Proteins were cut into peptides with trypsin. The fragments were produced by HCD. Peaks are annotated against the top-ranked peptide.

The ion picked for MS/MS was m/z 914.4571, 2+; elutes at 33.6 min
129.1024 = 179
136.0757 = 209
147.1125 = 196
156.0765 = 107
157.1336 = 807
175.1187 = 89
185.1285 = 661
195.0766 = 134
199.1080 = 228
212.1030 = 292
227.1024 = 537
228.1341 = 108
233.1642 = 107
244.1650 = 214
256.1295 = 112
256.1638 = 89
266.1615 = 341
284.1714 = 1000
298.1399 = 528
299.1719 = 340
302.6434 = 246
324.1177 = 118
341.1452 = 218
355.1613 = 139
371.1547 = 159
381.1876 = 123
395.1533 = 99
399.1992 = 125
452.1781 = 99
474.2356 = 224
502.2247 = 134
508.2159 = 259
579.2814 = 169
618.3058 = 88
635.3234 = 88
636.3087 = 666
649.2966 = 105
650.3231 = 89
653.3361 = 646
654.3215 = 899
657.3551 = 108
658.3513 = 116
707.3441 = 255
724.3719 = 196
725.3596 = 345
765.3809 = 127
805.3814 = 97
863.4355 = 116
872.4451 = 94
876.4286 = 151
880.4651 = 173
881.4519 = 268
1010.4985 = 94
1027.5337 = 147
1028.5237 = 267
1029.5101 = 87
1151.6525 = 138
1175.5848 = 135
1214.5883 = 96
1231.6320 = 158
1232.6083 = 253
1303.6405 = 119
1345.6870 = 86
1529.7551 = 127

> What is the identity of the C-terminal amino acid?
Lysine, written K.

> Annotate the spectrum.
147.1125: y1 +K
284.1714: y2 +H
399.1992: y3 +N(+0.98)
654.3215: y6 +PGT
725.3596: y7 +A
881.4519: y9 +GV
1028.5237: y10 +F
1175.5848: y11 +F
1232.6083: y12 +G
1303.6405: y13 +A
1529.7551: y15 +PE
765.3809: y15++
185.1285: b2 +AI
299.1719: b3 +N
653.3361: b7
129.1024: y1-H2O
266.1615: y2-H2O
381.1876: y3-H2O
707.3441: y7-H2O
863.4355: y9-H2O
1010.4985: y10-H2O
1214.5883: y12-H2O
579.2814: b6-NH3
635.3234: b7-H2O
636.3087: b7-NH3
157.1336: a2
199.1080: int. PE-CO
212.1030: int. NP
227.1024: int. PE
228.1341: int. IN
256.1295: int. PGT
298.1399: int. PEA
341.1452: int. NPE
355.1613: int. PEAG
371.1547: int. PGTN(+0.98)
508.2159: int. PGTN(+0.98)H
649.2966: int. PEAGFF

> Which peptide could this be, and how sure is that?
AINPEAGFFGVAPGTN(+0.98)HK (0.98)

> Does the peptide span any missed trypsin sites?
None.